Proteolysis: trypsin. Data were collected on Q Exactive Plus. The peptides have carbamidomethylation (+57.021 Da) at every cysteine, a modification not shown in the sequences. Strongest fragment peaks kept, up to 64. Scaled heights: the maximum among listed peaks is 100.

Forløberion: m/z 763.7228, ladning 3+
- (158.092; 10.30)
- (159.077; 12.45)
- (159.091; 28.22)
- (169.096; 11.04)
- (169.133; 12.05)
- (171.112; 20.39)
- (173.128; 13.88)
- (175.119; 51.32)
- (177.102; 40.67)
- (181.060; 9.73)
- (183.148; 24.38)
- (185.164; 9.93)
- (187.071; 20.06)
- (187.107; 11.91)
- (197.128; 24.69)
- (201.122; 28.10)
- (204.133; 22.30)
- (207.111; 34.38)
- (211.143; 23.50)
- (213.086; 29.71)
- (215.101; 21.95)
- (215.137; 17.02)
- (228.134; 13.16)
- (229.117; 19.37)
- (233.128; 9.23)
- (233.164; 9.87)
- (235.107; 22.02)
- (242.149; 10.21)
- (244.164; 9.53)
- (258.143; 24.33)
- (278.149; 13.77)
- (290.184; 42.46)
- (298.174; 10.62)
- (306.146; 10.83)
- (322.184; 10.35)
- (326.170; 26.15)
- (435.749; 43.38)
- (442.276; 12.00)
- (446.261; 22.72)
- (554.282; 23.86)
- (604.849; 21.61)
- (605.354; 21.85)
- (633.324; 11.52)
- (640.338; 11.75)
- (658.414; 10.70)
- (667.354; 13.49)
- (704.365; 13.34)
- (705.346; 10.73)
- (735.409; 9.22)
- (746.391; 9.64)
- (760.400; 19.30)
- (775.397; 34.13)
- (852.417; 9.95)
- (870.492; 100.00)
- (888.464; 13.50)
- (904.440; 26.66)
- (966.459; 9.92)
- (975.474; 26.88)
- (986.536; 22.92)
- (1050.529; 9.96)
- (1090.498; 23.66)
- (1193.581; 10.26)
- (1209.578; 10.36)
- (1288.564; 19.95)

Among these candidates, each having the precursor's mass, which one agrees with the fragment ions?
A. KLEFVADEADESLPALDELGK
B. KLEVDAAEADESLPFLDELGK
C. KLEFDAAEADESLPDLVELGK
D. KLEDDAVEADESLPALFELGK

(C)
Matched b and y fragment ions: 2 for A, 2 for B, 11 for C and 2 for D.

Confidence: very strong, 99%
Fragment ions:
- y(8), 870.492
- y(8)++, 435.749
- b(7), 775.397
- b(9), 975.474
- b(8), 904.440
- internal-LPD, 326.170
- internal-PDLVE, 554.282
- b(10), 1090.498
- y(4), 446.261
- y(2), 204.133
- b(12)-H2O, 1288.564
- b(6), 704.365
- y(2)-NH3, 187.107
- b(5), 633.324
- y(6), 658.414
- internal-SLP, 298.174